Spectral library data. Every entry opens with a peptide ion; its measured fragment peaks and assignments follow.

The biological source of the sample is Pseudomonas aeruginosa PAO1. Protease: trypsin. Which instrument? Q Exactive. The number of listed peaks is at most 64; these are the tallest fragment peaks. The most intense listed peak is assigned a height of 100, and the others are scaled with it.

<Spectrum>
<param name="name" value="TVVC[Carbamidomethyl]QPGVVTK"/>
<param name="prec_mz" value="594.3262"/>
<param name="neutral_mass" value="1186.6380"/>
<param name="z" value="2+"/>
<data>
  <p peak_mz="155.081" ab="2" ion="int(PG)"/>
  <p peak_mz="171.149" ab="1"/>
  <p peak_mz="173.128" ab="100" ion="a2"/>
  <p peak_mz="178.065" ab="3"/>
  <p peak_mz="201.105" ab="3"/>
  <p peak_mz="201.123" ab="56" ion="b2"/>
  <p peak_mz="226.155" ab="2"/>
  <p peak_mz="232.111" ab="3" ion="int(VC[Carbamidomethyl]-CO)"/>
  <p peak_mz="243.080" ab="3"/>
  <p peak_mz="248.160" ab="8" ion="y2"/>
  <p peak_mz="254.149" ab="10" ion="int(PGV)"/>
  <p peak_mz="260.107" ab="15" ion="int(VC[Carbamidomethyl])"/>
  <p peak_mz="289.096" ab="16" ion="int(C[Carbamidomethyl]Q)"/>
  <p peak_mz="300.191" ab="6" ion="b3"/>
  <p peak_mz="325.224" ab="7"/>
  <p peak_mz="337.189" ab="3"/>
  <p peak_mz="347.229" ab="11" ion="y3"/>
  <p peak_mz="353.219" ab="12" ion="int(PGVV)"/>
  <p peak_mz="365.180" ab="2"/>
  <p peak_mz="388.165" ab="6" ion="int(VC[Carbamidomethyl]Q)"/>
  <p peak_mz="436.261" ab="2"/>
  <p peak_mz="454.267" ab="2" ion="int(PGVVT)"/>
  <p peak_mz="503.321" ab="2" ion="y5"/>
  <p peak_mz="542.238" ab="3"/>
  <p peak_mz="600.371" ab="67" ion="y6"/>
  <p peak_mz="641.306" ab="6"/>
  <p peak_mz="710.419" ab="7" ion="y7-H2O"/>
  <p peak_mz="711.404" ab="19" ion="y7-NH3"/>
  <p peak_mz="728.423" ab="3" ion="y7"/>
  <p peak_mz="729.439" ab="2"/>
  <p peak_mz="871.427" ab="2" ion="y8-NH3"/>
  <p peak_mz="888.461" ab="25" ion="y8"/>
  <p peak_mz="889.452" ab="15"/>
  <p peak_mz="987.530" ab="30" ion="y9"/>
  <p peak_mz="1169.136" ab="2"/>
</data>
</Spectrum>
Confidence: 99%